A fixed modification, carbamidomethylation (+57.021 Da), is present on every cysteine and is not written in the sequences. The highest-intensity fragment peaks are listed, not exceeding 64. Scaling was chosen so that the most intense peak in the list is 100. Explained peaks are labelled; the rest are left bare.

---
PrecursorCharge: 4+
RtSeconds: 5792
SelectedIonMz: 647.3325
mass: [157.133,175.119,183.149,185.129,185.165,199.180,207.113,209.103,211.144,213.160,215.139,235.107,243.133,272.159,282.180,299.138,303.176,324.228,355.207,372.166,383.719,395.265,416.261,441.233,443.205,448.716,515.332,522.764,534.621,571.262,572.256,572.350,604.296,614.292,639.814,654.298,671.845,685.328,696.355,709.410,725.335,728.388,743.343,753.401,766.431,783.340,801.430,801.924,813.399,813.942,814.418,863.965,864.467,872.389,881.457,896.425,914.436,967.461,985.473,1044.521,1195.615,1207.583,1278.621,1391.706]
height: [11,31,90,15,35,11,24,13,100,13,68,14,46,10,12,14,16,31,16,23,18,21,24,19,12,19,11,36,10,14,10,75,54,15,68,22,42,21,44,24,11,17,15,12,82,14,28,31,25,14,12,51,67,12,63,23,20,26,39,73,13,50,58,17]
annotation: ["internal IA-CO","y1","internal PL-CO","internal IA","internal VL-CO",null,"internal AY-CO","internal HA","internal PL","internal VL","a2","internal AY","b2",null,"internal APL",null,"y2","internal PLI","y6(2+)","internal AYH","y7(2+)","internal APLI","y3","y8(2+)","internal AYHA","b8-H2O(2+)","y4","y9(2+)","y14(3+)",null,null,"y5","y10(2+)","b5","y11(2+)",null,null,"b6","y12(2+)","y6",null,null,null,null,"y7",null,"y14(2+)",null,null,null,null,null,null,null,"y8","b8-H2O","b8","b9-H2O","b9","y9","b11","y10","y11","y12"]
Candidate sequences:
#1 LEAYHAQTAPLIAYYDGHGVLQR | 99%
Modifications: none; Formula: C118H176N32O34; Theoretical neutral mass: 2585.3027 Da; Error: -0.7 ppm; Intensity explained: 79%; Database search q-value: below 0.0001; Protein: Adenylate kinase (adk-2, Q5LSF6); Taxon: Ruegeria pomeroyi; Observed mass: 2585.301 Da; Residues whose order the peaks leave open: L1-E2, A3-H5, Q7-T8, P10-L11

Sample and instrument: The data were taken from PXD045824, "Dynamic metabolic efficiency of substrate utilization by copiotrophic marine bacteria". Species listed for the study: Alteromonas macleodii and Ruegeria pomeroyi DSS-3. Sample conditions: strain: DSS-3; material: cells; medium: acetate. Protease for the digest: trypsin. Source instrument: Orbitrap Fusion.